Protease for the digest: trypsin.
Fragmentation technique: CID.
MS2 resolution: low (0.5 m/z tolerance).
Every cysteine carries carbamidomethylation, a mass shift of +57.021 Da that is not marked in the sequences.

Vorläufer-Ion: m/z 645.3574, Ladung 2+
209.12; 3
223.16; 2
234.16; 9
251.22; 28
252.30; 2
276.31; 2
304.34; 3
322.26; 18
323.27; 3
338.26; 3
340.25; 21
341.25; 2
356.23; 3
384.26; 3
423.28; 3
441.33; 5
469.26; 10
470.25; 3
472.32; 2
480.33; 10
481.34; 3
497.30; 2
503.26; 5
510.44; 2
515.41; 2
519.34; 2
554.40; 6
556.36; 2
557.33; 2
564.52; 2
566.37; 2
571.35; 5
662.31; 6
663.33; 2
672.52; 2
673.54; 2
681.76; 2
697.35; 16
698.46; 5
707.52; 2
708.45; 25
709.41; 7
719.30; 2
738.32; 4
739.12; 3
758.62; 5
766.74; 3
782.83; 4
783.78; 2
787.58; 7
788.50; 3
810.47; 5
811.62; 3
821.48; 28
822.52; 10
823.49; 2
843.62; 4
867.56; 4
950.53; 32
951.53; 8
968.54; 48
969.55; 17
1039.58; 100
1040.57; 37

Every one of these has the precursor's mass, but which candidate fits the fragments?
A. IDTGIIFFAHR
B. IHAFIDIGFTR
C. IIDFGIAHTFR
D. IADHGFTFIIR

Answer B: IHAFIDIGFTR.

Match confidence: 99%
Explained peaks:
  1039.58 y9
  968.54 y8
  1040.57 y9 isotope
  950.53 y8-H2O
  821.48 y7
  251.22 b2
  708.45 y6
  340.25 b6-H2O 2+
  322.26 b3
  969.55 y8 isotope
  697.35 b6
  480.33 y4
  469.26 b4
  822.52 y7 isotope
  234.16 b2-NH3
  709.41 y6 isotope
  554.40 a5
  810.47 b7
  698.46 b6 isotope
  441.33 a4
  867.56 b8
  304.34 b3-H2O
  811.62 b7 isotope
  423.28 y3
  470.25 b4 isotope
  481.34 y4 isotope
  223.16 a2